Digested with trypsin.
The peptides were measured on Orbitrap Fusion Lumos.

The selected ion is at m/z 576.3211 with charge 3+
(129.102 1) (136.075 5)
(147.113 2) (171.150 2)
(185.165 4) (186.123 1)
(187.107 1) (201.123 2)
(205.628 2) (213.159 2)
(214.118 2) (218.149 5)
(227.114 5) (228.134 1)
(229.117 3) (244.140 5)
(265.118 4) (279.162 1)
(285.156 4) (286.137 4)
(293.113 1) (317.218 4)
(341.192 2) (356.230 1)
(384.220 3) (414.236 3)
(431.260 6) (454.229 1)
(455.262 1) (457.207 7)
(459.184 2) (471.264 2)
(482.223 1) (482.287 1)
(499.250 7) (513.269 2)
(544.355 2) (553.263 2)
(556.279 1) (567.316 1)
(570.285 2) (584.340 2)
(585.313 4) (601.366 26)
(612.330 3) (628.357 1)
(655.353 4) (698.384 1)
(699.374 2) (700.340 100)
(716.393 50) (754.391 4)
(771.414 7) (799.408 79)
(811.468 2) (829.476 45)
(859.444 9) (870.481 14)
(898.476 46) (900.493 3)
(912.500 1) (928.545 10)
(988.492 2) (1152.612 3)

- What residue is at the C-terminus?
  Residue: lysine (K).

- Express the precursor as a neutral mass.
  The expression (m/z − 1.00728) × 3 evaluates to 1725.941 Da.

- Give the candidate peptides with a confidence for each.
  SRPPFDVVIDGLNVAK [secure, 99%]

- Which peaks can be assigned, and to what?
  y1-H2O	129.10
y1	147.11
VI-CO internal	185.17
NV-CO internal	186.12
y2-NH3	201.12
VI internal	213.16
NV internal	214.12
y2	218.15
b2-NH3	227.11
LN internal	228.13
ID internal	229.12
b2	244.14
GLN internal	285.16
IDG internal	286.14
y3	317.22
b3	341.19
GLNV internal	384.22
y4-NH3	414.24
y4	431.26
PPFD internal	457.21
PPFDV internal	556.28
y6-NH3	584.34
b5	585.31
y6	601.37
y7-H2O	698.38
b6	700.34
y7	716.39
a7	771.41
b7	799.41
y8-H2O	811.47
y8	829.48
a8	870.48
b8	898.48
y9	928.55